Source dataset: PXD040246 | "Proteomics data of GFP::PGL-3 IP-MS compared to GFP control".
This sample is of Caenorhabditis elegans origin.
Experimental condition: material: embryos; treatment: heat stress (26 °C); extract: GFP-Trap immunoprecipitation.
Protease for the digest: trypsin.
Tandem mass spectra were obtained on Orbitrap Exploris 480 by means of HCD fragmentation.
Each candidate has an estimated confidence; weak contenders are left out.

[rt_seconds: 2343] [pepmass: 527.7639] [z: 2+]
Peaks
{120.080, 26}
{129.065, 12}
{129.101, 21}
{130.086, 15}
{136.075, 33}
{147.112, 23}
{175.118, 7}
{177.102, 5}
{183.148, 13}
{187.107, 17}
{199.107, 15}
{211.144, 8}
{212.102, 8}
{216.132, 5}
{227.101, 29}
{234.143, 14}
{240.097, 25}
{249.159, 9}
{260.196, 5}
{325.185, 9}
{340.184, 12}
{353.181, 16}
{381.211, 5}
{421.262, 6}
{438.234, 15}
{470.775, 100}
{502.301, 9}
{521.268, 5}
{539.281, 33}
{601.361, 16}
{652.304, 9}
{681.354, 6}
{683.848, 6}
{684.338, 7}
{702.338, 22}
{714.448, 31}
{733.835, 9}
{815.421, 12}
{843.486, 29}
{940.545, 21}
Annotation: y1 at 147.11; y2 at 234.14; y3 at 381.21; y4 at 438.23; y5 at 539.28; y6 at 702.34; y7 at 815.42; b2 at 240.10; b3 at 353.18; y1-H2O at 129.10; y1-NH3 at 130.09; y2-H2O at 216.13; y5-H2O at 521.27; y6-H2O at 684.34; a2 at 212.10; a3 at 325.19; F immonium at 120.08; Y immonium at 136.08
Possible peptides:
#1 (pyro)-QQLYTGFSK (0.99)
Monoisotopic mass: 1053.5131 Da
Explained intensity: 44%
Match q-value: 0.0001
Source protein: Fatty acid synthase (fasn-1, P91871)
Residues: 1193-1201
Organism: Caenorhabditis elegans
Order taken from the database: Q1-Q2